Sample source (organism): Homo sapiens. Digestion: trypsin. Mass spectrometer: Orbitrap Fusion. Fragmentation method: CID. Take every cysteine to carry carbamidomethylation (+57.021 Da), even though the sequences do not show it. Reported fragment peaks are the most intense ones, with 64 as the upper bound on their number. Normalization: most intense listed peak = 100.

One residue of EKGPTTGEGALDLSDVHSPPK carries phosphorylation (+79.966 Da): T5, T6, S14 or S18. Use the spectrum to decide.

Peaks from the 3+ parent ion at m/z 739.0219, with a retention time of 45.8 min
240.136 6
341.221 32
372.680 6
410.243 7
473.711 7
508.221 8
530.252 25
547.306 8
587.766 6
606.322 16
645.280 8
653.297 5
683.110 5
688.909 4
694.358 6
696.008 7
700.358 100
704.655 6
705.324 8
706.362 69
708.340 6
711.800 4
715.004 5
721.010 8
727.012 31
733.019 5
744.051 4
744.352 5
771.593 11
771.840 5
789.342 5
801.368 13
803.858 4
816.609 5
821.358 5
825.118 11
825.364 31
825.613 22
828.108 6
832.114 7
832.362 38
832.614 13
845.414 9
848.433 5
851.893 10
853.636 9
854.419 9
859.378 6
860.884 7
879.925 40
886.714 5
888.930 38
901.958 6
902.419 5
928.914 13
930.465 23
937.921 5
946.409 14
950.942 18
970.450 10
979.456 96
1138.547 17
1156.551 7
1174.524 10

Localization to S18 is in line with y4 at 508.221, y5 at 645.280 and b17++ at 854.419; localization to S14 is not. The observation of y9++ at 530.252, y15++ at 801.368 and y8 at 946.409 is consistent with S18 and inconsistent with T6. The ion evidence from y9++ at 530.252, y15++ at 801.368 and y8 at 946.409 matches a modified S18 and not a modification on T5. The position is S18, as in EKGPTTGEGALDLSDVHS[Phospho]PPK.

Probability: 99%
Fragment annotation: {"y19++": 979.456, "precursor-H3PO4+++": 706.362, "b18-H3PO4++": 888.930, "y3": 341.221, "y9++": 530.252, "y19-H3PO4++": 930.465, "y18++": 950.942, "b12-H2O": 1138.547, "y8": 946.409, "b18-H2O++": 928.914, "y15++": 801.368, "y19-H2O++": 970.450, "y10": 1174.524, "y16++": 851.893, "b17-H2O++": 845.414, "b17++": 854.419, "y4": 508.221, "y5-H3PO4": 547.306, "y5": 645.280, "y8++": 473.711, "y20+++": 696.008, "y4-H3PO4": 410.243, "b12": 1156.551, "y7": 859.378, "y6++": 372.680, "y13++": 708.340, "y18-H3PO4++": 901.958, "y10++": 587.766, "b2-H2O": 240.136, "precursor-H2O+++": 733.019, "y17++": 902.419, "b18++": 937.921, "y6": 744.352, "y8-H3PO4": 848.433}